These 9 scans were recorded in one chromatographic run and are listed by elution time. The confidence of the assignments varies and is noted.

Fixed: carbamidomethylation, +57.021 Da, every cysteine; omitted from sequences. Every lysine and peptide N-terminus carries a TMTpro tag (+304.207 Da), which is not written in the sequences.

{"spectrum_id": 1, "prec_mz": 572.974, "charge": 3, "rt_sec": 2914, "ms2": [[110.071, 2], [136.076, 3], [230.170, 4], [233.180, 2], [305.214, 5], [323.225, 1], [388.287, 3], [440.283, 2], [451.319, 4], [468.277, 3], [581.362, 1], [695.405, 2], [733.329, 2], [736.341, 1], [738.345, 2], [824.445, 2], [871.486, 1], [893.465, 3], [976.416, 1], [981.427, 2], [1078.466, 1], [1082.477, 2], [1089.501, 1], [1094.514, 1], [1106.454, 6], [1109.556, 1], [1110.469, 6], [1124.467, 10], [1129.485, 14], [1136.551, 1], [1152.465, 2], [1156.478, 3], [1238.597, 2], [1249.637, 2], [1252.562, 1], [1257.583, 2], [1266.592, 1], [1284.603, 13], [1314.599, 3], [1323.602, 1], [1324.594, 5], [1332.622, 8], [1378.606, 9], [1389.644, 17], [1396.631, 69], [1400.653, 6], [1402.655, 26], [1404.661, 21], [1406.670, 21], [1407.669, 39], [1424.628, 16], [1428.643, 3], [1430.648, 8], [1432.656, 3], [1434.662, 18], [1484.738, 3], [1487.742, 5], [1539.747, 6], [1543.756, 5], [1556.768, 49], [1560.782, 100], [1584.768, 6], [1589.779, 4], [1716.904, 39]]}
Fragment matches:
451.32: y1 +K
871.49: y4 +QYE
1136.55: y6 +NE[Cation:Na]
1249.64: y7 +I
468.28: b1 +Y
581.36: b2 +I
695.41: b3 +N
1266.59: b7
440.28: a1
1238.60: a7
1716.90: precursor
136.08: imm(Y)
305.21: intact tag
Candidate sequences:
#1 YINEQYEK and a sodium ion in place of a proton (+21.982 Da), position not fixed by the fragments	40%

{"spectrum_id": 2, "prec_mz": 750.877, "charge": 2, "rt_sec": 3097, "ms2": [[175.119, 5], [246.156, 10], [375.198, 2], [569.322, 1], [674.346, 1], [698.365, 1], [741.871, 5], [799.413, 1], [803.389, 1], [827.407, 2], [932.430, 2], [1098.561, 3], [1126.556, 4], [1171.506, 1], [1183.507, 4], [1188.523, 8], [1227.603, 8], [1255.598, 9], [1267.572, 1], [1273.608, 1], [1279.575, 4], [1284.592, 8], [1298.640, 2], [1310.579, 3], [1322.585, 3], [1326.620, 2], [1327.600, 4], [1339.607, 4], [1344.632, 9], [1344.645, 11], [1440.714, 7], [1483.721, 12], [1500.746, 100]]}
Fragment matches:
175.12: y1 +R
246.16: y2 +A
375.20: y3 +E
674.35: y6 +LGE
803.39: y7 +E
932.43: y8 +E
569.32: b2 +IE[Cation:Na]
698.37: b3 +E
827.41: b4 +E
1126.56: b7 +LGE
1255.60: b8 +E
799.41: a4
1098.56: a7
1227.60: a8
741.87: precursor-H2O^2
1500.75: precursor
Candidate sequences:
#1 IEEELGEEAR + a sodium ion in place of a proton (+21.982 Da) (site open)	90%

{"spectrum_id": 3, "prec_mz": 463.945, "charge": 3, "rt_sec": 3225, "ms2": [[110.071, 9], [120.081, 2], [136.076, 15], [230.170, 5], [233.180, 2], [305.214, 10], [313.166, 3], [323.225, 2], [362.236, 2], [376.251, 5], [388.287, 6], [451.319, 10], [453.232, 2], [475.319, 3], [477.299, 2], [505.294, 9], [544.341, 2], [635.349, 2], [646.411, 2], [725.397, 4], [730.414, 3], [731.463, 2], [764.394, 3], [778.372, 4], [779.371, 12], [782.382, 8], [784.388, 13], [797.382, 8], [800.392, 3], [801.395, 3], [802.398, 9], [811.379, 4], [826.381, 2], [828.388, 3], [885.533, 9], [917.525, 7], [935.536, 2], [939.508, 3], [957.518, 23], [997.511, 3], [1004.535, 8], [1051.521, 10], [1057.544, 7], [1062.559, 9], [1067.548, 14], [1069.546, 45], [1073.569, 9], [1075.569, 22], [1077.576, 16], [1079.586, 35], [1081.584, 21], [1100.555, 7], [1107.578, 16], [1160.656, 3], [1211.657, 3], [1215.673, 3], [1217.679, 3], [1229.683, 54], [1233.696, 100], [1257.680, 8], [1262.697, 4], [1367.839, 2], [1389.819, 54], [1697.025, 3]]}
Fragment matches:
451.32: y1 +K
885.53: y5
376.25: b1 +A
505.29: b2 +E
731.46: b4 +II
939.51: b6 +AD[Cation:Na]
477.30: a2
1389.82: precursor
305.21: intact tag
Candidate sequences:
#1 AEIIADK plus a sodium ion in place of a proton (+21.982 Da), site not determined	30%

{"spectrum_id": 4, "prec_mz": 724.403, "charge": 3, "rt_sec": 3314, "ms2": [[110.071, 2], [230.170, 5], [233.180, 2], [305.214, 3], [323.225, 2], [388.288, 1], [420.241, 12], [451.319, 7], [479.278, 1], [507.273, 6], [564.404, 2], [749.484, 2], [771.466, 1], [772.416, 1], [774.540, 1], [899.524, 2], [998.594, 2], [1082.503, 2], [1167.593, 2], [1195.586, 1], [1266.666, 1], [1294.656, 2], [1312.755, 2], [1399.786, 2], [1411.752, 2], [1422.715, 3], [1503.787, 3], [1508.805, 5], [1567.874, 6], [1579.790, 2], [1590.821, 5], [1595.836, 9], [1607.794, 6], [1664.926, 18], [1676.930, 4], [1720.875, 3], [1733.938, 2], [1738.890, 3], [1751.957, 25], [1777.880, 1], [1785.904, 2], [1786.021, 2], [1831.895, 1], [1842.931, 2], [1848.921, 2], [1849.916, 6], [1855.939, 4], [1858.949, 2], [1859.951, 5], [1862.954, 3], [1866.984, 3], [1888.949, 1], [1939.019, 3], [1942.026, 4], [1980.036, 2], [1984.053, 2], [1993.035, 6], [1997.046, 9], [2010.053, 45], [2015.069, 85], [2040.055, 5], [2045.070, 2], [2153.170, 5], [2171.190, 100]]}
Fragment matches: none made
Candidate sequences: not identified

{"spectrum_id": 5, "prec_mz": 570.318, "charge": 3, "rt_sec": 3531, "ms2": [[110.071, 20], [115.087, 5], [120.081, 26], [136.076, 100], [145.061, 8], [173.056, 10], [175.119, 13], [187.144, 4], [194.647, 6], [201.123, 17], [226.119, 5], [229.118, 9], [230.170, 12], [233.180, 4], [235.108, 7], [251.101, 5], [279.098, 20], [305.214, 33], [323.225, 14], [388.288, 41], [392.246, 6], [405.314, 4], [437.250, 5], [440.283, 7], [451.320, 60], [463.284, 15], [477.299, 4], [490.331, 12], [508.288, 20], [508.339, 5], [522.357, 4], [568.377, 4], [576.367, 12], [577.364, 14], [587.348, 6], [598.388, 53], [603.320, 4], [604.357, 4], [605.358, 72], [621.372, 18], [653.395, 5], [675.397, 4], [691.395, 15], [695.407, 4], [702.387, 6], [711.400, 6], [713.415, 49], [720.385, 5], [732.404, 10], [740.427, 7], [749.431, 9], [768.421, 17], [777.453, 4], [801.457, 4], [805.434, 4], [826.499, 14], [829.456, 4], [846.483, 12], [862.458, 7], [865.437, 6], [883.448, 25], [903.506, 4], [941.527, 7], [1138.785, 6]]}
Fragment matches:
175.12: y1 +R
437.25: y3 +YV
508.29: y4 +A
621.37: y5 +I
749.43: y6 +Q
846.48: y7 +P
903.51: y8 +G
392.25: b1 +S
463.28: b2 +A
576.37: b3 +L
691.40: b4 +D
805.43: b5 +N
862.46: b6 +G
732.40: y6-NH3
829.46: y7-NH3
136.08: imm(Y)
305.21: intact tag
Candidate sequences:
#1 SALDNGPQIAYVR isolated at M+1	99%

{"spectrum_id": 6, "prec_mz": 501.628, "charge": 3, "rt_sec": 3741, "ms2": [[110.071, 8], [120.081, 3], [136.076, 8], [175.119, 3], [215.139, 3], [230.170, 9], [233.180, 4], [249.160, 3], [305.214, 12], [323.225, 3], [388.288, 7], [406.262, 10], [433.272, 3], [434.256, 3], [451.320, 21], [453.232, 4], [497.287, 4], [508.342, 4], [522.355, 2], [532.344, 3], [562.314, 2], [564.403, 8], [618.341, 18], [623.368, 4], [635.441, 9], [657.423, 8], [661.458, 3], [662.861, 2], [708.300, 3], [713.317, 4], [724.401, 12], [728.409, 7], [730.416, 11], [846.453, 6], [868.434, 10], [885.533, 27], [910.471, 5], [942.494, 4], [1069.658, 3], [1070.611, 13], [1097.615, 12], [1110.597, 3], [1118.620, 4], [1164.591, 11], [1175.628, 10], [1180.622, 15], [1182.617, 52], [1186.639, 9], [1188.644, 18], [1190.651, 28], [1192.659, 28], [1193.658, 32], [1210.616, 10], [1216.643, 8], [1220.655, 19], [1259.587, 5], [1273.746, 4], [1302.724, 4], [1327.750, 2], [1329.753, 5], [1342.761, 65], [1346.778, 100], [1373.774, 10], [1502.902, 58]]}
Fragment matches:
451.32: y1 +K
522.36: y2 +A
635.44: y3 +L
885.53: y5 +ID[Cation:Na]
1097.62: y7 +PD
406.26: b1 +T
618.34: b3 +PD
868.43: b5 +ID[Cation:Na]
305.21: intact tag
Candidate sequences:
#1 TPDIDLAK and a sodium ion in place of a proton (+21.982 Da), position not fixed by the fragments	40%

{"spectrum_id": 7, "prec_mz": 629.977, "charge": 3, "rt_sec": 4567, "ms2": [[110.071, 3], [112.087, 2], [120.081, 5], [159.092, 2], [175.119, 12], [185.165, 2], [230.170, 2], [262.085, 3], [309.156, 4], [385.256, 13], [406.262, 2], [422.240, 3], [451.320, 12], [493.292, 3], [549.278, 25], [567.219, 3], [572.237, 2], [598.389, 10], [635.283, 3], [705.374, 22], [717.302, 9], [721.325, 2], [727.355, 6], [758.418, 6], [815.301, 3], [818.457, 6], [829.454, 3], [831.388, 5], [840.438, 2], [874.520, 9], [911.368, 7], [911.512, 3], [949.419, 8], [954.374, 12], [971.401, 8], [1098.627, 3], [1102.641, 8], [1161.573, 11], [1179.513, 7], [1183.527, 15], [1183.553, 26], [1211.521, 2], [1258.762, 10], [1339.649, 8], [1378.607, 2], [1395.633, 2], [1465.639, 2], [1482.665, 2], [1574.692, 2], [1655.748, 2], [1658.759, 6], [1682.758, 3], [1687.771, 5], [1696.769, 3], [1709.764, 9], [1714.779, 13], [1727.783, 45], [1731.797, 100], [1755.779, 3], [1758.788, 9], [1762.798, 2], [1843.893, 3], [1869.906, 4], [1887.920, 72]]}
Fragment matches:
175.12: y1 +R
549.28: y4 +WTS
721.33: y6 +GD
949.42: y8 +PM
1161.57: y10 +LV
1395.63: y12 +PD[Cation:Na]
1482.67: y13 +S
406.26: b1 +T
493.29: b2 +S
727.36: b4 +PD[Cation:Na]
840.44: b5 +L
1339.65: b10
1378.61: y12-NH3
1465.64: y13-NH3
1887.92: precursor
112.09: imm(R-NH3)
159.09: imm(W)
Candidate sequences:
#1 TSPDLVPMGDWTSR and a sodium ion in place of a proton (+21.982 Da), position not fixed by the fragments	90%

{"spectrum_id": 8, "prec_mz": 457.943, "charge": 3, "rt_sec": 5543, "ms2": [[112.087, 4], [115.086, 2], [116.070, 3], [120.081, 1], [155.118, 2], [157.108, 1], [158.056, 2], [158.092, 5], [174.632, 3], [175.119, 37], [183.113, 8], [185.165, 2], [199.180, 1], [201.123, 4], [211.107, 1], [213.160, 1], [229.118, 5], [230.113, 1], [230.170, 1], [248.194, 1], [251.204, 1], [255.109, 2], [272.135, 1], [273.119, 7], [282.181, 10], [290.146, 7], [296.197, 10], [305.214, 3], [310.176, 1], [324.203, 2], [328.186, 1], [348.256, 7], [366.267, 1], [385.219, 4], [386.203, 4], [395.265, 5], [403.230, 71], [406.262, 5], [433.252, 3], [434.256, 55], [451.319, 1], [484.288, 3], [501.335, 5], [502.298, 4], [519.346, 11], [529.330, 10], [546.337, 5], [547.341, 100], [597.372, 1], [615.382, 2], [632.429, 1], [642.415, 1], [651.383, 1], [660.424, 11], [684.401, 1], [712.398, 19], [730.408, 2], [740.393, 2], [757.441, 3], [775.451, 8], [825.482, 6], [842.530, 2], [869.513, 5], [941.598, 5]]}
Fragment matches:
175.12: y1 +R
290.15: y2 +D
403.23: y3 +L
502.30: y4 +V
615.38: y5 +L
712.40: y6 +D[Dehydrated]
825.48: y7 +I
434.26: b1 +E
547.34: b2 +I
660.42: b3 +I
757.44: b4 +D[Dehydrated]
157.11: y1-H2O
158.09: y1-NH3
272.14: y2-H2O
273.12: y2-NH3
385.22: y3-H2O
386.20: y3-NH3
484.29: y4-H2O
597.37: y5-H2O
529.33: b2-H2O
642.42: b3-H2O
406.26: a1
519.35: a2
632.43: a3
183.11: internal-ID[Dehydrated]-CO
185.17: internal-LV-CO
201.12: internal-LD-CO
211.11: internal-ID[Dehydrated]
213.16: internal-LV
229.12: internal-LD
310.18: internal-D[Dehydrated]LV
328.19: internal-VLD
112.09: imm(R-NH3)
305.21: intact tag
Candidate sequences:
#1 EIID[Dehydrated]LVLDR	80%

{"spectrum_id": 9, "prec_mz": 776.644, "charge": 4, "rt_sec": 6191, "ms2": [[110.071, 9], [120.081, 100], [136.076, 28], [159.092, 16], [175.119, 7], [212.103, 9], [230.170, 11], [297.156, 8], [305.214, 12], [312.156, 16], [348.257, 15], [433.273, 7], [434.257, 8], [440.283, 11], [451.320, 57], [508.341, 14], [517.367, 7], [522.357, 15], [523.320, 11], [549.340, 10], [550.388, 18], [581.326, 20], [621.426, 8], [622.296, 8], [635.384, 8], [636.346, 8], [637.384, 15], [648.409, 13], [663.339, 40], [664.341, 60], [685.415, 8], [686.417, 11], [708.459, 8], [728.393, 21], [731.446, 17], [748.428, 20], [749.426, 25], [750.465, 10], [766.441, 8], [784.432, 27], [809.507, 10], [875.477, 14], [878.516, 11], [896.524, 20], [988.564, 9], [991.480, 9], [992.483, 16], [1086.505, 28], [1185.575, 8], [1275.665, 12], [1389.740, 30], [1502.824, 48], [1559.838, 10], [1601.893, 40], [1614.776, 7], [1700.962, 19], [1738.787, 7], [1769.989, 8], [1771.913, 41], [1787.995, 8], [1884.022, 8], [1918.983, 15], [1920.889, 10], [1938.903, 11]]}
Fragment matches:
451.32: y1 +K
522.36: y2 +A
637.38: y3 +D
750.47: y4 +L
1771.91: y14
1918.98: y15 +F
434.26: b1 +E
581.33: b2 +F
728.39: b3 +F
1086.51: b6 +QDD
1185.58: b7 +V
1738.79: b12
1938.90: b14 +VT
1920.89: b14-H2O
120.08: imm(F)
159.09: imm(W)
305.21: intact tag
Candidate sequences:
#1 EFFQDDVFPDTAVTWASALDAK with a sodium ion in place of a proton (+21.982 Da) (unlocalised)	90%

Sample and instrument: The sample derives from Rattus norvegicus. Sample conditions: material: hippocampus; time: young adult (8 weeks old at start); tmt mix: ethanol gavage and water gavage rats; fraction: 24. Digestion of the proteins employed trypsin. What were the spectra measured on? Q Exactive HF.